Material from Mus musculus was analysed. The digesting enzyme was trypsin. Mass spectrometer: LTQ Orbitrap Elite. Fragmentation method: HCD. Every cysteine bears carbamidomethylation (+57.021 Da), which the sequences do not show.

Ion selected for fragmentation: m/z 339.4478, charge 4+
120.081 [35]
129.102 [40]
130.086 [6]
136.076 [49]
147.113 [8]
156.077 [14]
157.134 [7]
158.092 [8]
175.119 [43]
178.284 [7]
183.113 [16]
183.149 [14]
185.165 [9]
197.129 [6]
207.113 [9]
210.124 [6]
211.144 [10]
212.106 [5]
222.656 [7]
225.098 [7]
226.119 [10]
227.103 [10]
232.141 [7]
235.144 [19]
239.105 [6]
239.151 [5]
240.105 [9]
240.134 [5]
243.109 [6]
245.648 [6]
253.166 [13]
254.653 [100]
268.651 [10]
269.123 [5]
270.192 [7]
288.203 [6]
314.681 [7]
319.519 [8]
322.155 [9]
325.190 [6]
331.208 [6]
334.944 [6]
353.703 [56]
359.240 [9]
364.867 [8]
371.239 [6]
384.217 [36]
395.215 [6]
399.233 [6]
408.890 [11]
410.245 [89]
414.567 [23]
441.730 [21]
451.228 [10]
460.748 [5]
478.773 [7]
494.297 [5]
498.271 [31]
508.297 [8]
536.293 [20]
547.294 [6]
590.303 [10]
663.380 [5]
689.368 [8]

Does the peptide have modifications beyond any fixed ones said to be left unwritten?
No modifications to list.

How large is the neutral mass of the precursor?
(m/z − 1.00728) × 4 = 1353.762 Da.

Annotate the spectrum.
y6^2+ 410.245
y5^2+ 353.703
y1 175.119
imm(F) 120.081
y9^3+ 414.567
b4 536.293
b2-17 253.166
y4-17 590.303
b4^2+ 268.651
y3 451.228
y3^2+ 226.119
y1-17 158.092
y5-17 689.368
a4 508.297
y7^3+ 319.519
y7^2+ 478.773
b2 270.192
b3 399.233
a3 371.239
b5^2+ 325.190
precursor-18^4+ 334.944

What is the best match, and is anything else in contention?
LREHLVRFER (almost certain)

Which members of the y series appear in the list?
y1, y3, y5, y6, y7 and y9.